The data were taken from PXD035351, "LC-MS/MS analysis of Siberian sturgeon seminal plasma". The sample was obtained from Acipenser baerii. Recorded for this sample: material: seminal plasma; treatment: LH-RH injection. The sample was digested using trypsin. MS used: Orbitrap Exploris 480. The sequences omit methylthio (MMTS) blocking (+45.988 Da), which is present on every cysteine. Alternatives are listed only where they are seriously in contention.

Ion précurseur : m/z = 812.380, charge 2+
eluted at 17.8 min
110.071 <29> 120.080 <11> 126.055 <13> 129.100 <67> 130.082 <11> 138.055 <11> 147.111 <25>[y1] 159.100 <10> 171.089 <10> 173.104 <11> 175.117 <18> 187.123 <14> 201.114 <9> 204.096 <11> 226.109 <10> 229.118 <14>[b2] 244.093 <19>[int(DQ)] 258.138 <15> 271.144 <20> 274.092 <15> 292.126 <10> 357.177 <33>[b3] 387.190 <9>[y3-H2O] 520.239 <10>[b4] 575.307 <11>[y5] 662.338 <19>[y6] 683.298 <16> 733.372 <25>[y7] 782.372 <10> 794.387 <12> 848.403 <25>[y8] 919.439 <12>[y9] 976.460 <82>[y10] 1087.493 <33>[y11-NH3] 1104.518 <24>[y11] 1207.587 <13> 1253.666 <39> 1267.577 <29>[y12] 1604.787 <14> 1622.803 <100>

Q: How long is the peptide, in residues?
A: Peptide length = 15 residues.

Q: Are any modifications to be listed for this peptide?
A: No, none.

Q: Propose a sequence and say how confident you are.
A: IDQYQGADASGLEEK
Confidence: high, 99%

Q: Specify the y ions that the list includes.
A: y1, y5, y6, y7, y8, y9, y10, y11 and y12.